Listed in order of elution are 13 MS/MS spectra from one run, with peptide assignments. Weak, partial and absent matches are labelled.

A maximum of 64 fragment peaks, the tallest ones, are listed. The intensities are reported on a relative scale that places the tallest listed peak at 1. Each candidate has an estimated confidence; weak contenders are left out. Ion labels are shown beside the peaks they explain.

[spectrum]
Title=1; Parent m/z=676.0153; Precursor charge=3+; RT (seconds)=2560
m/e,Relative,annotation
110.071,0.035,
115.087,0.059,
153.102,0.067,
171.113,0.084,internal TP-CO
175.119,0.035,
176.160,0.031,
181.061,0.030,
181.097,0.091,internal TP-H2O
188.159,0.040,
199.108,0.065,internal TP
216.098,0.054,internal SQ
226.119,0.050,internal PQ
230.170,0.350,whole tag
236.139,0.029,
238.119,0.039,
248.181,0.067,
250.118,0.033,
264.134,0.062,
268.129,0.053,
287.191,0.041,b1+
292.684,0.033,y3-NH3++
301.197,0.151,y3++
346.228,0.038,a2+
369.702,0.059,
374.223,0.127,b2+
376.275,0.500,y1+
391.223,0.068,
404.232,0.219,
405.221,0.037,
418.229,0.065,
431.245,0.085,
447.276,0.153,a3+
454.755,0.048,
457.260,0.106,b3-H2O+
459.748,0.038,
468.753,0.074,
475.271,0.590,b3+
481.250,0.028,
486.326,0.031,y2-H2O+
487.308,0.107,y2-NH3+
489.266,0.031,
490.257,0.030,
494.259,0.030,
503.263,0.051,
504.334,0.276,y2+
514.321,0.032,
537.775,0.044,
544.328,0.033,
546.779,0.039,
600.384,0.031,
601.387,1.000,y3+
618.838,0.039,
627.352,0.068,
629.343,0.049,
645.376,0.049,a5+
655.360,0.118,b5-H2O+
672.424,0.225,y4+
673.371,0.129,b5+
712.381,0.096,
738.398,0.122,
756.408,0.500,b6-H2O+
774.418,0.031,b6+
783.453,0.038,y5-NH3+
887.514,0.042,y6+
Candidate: (+229.16)-GSTPTTPT(+79.97)SSQAPQK(+229.16), long shot, 35%; (+229.16)-GSTPTTPTS(+79.97)SQAPQK(+229.16), long shot, 35%; (+229.16)-GSTPTT(+79.97)PTSSQAPQK(+229.16), long shot, 25%
Localization is not certain.

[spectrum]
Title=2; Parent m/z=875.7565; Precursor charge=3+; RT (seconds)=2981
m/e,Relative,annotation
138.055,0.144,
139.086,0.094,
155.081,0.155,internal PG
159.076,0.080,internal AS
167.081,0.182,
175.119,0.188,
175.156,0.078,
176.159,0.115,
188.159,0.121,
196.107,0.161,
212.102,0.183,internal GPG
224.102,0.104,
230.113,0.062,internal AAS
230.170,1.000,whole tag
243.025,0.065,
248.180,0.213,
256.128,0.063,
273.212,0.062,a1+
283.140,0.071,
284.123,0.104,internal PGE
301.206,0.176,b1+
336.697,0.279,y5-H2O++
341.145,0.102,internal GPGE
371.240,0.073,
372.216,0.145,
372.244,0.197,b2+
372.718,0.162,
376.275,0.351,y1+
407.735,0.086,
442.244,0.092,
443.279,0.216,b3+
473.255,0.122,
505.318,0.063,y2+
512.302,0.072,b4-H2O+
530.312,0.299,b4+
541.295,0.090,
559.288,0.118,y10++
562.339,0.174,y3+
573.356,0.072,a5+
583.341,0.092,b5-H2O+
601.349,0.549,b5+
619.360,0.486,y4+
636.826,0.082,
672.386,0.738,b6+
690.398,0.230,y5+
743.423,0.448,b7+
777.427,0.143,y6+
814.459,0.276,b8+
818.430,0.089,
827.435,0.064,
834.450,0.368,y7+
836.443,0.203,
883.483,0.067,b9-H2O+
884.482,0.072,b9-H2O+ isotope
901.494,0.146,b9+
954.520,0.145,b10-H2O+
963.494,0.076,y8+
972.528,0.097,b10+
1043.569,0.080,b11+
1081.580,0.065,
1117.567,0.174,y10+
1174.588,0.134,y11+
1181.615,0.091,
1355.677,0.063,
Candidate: (+229.16)-AAASAAAASAASGS(+79.97)PGPGEGSAGGEK(+229.16), likely, 70%; (+229.16)-AAASAAAASAAS(+79.97)GSPGPGEGSAGGEK(+229.16), long shot, 30%
Localization is not certain.

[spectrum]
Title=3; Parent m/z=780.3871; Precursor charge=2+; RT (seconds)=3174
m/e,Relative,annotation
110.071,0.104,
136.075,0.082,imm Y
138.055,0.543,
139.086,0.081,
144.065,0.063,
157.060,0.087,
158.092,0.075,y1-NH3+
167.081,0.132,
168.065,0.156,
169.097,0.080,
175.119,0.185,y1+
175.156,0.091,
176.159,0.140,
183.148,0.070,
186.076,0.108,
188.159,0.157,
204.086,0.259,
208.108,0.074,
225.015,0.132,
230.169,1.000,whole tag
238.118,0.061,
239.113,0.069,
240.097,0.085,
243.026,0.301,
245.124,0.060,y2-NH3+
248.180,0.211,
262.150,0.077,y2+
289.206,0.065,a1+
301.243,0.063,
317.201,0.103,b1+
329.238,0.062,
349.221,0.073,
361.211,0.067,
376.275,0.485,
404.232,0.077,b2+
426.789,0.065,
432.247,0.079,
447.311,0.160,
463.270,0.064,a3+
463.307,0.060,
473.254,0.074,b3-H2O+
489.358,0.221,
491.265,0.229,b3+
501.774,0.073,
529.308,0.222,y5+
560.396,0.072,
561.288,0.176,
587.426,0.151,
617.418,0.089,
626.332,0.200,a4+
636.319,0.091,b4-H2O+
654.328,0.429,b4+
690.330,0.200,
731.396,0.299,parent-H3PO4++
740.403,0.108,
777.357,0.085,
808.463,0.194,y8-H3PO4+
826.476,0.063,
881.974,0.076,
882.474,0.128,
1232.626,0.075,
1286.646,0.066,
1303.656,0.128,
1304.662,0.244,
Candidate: (+229.16)-SSSYPIS(+79.97)PAVSR, near certain, 99%

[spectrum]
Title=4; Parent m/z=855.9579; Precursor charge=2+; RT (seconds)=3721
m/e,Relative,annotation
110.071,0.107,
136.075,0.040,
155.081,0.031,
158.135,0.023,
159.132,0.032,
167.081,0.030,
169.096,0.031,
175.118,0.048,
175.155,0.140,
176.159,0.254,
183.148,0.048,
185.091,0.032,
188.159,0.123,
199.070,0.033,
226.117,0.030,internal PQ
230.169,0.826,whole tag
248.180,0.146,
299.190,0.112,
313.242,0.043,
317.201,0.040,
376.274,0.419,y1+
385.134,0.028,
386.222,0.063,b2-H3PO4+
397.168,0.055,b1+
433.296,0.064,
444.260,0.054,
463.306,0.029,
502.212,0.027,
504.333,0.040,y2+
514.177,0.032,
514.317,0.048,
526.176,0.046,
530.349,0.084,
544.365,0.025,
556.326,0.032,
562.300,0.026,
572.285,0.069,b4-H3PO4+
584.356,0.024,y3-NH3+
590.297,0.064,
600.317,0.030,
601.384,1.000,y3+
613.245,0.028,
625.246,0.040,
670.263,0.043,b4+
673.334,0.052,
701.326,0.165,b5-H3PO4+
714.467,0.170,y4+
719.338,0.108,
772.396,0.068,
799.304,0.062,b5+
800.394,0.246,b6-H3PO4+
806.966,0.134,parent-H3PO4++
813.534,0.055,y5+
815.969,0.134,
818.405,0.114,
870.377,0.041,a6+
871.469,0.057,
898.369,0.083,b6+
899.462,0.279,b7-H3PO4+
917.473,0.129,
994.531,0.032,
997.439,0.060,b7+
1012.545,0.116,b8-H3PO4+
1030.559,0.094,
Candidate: (+229.16)-S(+79.97)SGEEVVIPQK(+229.16), toss-up, 55%; (+229.16)-SS(+79.97)GEEVVIPQK(+229.16), toss-up, 45%
Localization is not certain.

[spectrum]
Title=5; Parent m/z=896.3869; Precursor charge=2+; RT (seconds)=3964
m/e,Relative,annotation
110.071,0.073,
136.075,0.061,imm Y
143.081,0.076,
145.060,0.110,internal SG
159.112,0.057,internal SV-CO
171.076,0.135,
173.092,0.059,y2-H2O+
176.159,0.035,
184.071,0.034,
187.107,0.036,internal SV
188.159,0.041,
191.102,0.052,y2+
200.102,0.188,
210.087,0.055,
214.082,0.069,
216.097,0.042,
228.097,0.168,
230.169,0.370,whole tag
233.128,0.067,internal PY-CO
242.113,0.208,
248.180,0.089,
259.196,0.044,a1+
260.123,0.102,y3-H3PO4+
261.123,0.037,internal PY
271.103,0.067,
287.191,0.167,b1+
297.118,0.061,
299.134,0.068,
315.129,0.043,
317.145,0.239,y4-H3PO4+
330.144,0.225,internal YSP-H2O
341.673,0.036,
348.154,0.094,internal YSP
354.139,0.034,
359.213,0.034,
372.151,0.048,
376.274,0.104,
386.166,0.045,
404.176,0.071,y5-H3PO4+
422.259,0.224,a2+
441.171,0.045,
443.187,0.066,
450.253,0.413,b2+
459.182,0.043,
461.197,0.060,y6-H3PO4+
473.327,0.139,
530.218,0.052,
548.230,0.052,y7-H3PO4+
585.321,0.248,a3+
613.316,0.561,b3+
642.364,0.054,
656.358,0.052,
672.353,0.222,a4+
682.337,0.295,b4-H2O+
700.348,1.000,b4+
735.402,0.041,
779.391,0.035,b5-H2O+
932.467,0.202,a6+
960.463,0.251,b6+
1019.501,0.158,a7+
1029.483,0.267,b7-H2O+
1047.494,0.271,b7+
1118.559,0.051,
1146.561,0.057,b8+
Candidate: (+229.16)-GYYSPYSVSGSGS(+79.97)TA, toss-up, 50%; (+229.16)-GYYSPYSVS(+79.97)GSGSTA, long shot, 20%; (+229.16)-GYYSPYSVSGS(+79.97)GSTA, long shot, 20%; (+229.16)-GYYSPYSVSGSGST(+79.97)A, long shot, 5%
Localization is not certain.

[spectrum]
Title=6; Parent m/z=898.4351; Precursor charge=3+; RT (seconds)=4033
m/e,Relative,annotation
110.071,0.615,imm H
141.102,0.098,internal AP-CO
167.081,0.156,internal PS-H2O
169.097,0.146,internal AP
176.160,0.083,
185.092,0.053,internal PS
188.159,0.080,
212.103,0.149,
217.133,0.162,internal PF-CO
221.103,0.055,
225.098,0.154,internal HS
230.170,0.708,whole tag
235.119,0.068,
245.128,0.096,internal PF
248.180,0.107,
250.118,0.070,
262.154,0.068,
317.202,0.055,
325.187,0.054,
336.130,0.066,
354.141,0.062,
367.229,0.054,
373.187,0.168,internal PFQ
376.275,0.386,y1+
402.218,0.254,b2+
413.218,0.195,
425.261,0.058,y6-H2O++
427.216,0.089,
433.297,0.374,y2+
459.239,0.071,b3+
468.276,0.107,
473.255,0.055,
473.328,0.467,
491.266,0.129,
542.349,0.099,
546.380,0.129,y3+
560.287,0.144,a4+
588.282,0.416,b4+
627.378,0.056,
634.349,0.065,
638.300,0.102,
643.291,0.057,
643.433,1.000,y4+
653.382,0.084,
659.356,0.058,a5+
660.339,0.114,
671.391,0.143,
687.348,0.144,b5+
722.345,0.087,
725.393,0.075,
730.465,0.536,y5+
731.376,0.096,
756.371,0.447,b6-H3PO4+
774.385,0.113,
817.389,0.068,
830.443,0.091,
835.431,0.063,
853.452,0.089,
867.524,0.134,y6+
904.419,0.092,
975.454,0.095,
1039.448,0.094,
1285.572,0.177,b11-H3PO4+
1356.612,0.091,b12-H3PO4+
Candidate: (+229.16)-GDGEVS(+79.97)PSTEDAPFQHSPLGK(+229.16), likely, 80%; (+229.16)-GDGEVSPS(+79.97)TEDAPFQHSPLGK(+229.16), long shot, 15%; (+229.16)-GDGEVSPST(+79.97)EDAPFQHSPLGK(+229.16), long shot, 5%
Localization is not certain.

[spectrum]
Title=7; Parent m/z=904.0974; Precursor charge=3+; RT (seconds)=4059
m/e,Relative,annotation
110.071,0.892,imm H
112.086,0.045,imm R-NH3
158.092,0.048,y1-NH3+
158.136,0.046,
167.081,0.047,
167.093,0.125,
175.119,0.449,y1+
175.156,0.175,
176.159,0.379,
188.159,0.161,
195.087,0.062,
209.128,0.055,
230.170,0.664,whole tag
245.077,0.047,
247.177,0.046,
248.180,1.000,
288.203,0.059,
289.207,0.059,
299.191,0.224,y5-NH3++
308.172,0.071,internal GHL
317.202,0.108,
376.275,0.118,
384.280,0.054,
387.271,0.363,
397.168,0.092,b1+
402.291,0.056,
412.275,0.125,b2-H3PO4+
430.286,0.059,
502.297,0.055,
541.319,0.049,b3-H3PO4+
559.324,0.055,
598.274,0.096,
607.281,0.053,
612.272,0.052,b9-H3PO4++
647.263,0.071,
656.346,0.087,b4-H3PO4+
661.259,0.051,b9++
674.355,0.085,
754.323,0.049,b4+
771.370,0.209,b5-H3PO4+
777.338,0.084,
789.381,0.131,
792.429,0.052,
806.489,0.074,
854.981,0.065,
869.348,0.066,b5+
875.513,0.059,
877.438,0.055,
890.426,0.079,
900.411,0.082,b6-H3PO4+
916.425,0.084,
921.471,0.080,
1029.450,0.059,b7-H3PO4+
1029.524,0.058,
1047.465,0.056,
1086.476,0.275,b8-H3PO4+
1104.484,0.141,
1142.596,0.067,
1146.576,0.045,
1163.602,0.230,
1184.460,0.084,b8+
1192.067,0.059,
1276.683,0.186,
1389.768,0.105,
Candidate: (+229.16)-S(+79.97)IEDDEEGHLIC(+57.02)QSGDVLRAR as its M+2 isotope, very likely, 90%

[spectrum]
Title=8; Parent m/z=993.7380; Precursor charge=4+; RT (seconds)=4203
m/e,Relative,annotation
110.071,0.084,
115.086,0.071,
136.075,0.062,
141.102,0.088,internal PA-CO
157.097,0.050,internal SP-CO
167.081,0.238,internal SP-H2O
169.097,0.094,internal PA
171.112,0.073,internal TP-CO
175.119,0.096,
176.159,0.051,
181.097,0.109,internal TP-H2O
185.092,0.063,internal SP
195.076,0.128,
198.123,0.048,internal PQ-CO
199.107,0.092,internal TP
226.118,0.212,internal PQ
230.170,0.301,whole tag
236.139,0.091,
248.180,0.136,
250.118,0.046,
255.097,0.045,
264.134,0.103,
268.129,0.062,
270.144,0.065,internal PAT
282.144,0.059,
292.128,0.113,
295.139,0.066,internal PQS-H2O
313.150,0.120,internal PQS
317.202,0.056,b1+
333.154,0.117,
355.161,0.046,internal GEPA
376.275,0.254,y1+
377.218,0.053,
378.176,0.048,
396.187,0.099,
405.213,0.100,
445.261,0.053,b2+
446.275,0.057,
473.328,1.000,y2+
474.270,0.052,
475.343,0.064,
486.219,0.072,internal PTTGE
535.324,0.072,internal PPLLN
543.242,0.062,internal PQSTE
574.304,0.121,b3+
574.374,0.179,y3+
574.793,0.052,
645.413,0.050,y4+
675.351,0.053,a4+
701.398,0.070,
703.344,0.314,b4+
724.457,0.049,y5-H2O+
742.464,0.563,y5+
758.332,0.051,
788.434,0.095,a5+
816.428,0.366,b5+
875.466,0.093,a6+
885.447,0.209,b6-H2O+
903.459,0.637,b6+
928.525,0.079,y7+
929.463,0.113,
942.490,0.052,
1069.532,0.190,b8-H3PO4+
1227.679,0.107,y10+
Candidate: (+229.16)-SQEELSPS(+79.97)PPLLNPSTPQSTESQPTTGEPATPK(+229.16) as its M+1 isotope, likely, 70%; (+229.16)-SQEELSPSPPLLNPST(+79.97)PQSTESQPTTGEPATPK(+229.16) as its M+1 isotope, long shot, 5%
Localization is not certain.

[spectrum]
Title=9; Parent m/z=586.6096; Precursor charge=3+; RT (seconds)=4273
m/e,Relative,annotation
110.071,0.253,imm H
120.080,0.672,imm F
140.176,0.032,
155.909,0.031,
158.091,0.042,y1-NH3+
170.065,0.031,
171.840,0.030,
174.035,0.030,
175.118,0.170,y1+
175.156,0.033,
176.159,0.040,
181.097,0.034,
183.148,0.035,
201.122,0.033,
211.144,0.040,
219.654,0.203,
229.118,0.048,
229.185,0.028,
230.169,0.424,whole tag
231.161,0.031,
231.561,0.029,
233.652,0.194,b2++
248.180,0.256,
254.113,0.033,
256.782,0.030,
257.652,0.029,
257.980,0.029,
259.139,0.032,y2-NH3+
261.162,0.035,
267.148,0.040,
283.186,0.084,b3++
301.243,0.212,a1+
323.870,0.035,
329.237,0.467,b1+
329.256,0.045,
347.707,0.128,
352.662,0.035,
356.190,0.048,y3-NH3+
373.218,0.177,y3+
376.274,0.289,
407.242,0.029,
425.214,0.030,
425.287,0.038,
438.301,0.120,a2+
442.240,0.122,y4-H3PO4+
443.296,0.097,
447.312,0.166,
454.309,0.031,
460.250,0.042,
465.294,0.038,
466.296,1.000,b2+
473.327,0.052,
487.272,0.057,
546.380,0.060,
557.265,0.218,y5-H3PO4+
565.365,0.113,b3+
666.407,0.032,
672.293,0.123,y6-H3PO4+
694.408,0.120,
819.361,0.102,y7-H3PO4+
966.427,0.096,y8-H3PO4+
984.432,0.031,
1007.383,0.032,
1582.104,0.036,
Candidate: (+229.16)-VHVQFFDDS(+79.97)PTR as its M+1 isotope, very likely, 90%

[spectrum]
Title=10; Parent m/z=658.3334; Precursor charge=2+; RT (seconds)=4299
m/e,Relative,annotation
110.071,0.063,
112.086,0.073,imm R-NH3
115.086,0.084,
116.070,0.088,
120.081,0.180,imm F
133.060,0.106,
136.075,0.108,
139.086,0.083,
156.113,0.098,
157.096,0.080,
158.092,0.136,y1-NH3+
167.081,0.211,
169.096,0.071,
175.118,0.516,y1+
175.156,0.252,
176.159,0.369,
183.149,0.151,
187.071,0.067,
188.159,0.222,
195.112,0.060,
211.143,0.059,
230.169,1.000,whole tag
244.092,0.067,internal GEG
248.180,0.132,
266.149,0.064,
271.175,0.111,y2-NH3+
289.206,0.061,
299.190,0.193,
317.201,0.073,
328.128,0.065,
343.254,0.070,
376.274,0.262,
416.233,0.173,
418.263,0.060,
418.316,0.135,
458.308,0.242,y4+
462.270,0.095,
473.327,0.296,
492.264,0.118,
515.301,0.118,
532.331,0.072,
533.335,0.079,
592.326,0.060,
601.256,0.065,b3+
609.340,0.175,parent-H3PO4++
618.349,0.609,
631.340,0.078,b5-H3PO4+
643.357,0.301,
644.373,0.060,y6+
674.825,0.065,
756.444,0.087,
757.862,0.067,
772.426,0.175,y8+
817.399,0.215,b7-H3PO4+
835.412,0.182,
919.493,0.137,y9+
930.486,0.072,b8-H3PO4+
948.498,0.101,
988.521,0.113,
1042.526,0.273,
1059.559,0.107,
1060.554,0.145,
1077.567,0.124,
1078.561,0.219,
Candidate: (+229.16)-S(+79.97)FGAGEGLLR, near certain, 99%

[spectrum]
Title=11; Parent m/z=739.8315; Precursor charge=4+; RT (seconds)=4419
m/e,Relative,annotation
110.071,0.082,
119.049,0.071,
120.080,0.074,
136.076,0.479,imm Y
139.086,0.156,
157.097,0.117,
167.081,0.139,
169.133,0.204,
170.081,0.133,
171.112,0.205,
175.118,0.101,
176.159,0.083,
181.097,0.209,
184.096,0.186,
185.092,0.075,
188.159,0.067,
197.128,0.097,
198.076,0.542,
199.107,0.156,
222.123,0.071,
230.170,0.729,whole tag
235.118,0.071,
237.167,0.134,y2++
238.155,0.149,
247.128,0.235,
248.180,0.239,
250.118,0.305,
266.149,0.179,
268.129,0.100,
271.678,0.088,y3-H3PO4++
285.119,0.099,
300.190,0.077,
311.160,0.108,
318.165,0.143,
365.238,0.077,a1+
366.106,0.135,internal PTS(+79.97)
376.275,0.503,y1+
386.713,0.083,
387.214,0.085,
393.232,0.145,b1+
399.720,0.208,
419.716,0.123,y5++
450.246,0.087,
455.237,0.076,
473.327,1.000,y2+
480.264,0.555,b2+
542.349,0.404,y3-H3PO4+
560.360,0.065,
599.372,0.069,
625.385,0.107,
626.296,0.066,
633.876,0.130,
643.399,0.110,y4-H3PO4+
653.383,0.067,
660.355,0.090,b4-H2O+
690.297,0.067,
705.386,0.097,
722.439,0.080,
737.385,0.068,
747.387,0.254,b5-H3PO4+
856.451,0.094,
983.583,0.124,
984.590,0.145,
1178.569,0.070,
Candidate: (+229.16)-YSPTS(+79.97)PT(+79.97)YSPTSPVYTPTS(+79.97)PK(+229.16), toss-up, 60%; (+229.16)-YSPTS(+79.97)PTYS(+79.97)PTSPVYTPT(+79.97)SPK(+229.16), long shot, 5%; (+229.16)-YSPTS(+79.97)PTYSPTSPVYT(+79.97)PT(+79.97)SPK(+229.16), long shot, 5%; (+229.16)-YSPTS(+79.97)PTYSPTS(+79.97)PVYTPT(+79.97)SPK(+229.16), long shot, 5%
Localization is not certain.

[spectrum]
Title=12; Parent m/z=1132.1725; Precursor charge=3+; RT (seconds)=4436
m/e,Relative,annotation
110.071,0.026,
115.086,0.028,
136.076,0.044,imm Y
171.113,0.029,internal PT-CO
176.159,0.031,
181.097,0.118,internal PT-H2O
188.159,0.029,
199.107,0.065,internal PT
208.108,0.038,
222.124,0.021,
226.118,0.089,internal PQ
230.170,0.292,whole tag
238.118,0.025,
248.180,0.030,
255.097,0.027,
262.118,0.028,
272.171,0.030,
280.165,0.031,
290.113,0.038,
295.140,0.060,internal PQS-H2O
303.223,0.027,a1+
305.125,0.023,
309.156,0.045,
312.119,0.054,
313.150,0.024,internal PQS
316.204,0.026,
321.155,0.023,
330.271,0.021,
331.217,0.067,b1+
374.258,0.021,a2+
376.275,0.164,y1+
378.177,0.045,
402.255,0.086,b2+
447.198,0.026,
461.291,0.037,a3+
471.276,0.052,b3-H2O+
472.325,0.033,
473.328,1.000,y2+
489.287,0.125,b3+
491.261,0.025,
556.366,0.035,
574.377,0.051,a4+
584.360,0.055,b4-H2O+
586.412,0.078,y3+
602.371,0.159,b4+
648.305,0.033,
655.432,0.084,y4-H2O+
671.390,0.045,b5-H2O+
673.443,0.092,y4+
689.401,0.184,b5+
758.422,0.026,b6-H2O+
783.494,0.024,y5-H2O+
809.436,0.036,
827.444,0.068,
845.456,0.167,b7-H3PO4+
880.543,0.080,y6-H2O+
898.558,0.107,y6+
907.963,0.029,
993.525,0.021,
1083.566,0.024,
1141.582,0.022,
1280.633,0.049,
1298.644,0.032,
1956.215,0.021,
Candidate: (+229.16)-TASISSS(+79.97)PSEGT(+79.97)PTVGSYGC(+57.02)T(+79.97)PQSLPK(+229.16), long shot, 35%; (+229.16)-TASISSS(+79.97)PS(+79.97)EGTPTVGSYGC(+57.02)T(+79.97)PQSLPK(+229.16), long shot, 10%; (+229.16)-TASISSS(+79.97)PSEGT(+79.97)PTVGS(+79.97)YGC(+57.02)TPQSLPK(+229.16), long shot, 10%; (+229.16)-TASISSS(+79.97)PS(+79.97)EGT(+79.97)PTVGSYGC(+57.02)TPQSLPK(+229.16), long shot, 10%
Localization is not certain.

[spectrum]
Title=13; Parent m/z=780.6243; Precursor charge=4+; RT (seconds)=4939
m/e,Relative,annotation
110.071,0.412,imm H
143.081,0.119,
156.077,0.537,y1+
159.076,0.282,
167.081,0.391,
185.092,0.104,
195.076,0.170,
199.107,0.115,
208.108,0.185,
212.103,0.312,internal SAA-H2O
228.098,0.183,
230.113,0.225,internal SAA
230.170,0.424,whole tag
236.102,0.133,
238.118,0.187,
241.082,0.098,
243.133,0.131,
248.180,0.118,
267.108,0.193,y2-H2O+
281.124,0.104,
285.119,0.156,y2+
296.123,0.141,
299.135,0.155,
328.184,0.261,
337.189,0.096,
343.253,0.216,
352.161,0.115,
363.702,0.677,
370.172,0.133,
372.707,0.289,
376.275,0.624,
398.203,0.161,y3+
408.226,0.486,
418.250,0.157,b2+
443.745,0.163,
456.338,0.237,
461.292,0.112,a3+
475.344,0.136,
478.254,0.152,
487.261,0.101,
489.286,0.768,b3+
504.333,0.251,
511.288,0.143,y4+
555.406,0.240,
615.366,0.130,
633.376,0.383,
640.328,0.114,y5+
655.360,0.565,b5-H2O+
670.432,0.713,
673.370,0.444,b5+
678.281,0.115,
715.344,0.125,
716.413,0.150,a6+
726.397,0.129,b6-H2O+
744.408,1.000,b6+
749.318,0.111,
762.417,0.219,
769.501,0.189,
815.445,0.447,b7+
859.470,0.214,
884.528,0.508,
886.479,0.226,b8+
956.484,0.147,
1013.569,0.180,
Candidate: (+229.16)-STAPSAAAS(+79.97)ASASAAASSPAGGGAEALELLEH, toss-up, 45%; (+229.16)-STAPSAAASAS(+79.97)ASAAASSPAGGGAEALELLEH, long shot, 25%; (+229.16)-STAPSAAASASASAAASS(+79.97)PAGGGAEALELLEH, long shot, 10%; (+229.16)-STAPSAAASASAS(+79.97)AAASSPAGGGAEALELLEH, long shot, 5%
Localization is not certain.

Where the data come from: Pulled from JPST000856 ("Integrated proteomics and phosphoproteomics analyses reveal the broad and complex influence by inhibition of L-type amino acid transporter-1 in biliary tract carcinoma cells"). Source species: Homo sapiens. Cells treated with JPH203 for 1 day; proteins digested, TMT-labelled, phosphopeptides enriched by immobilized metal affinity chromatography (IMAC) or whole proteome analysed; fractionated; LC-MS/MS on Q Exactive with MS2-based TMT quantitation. Experimental condition: strain: KKU-213; material: biliary tract cancer cells; extract: IMAC phosphopeptide enrichment. Proteolytic enzyme: trypsin. Run on Q Exactive.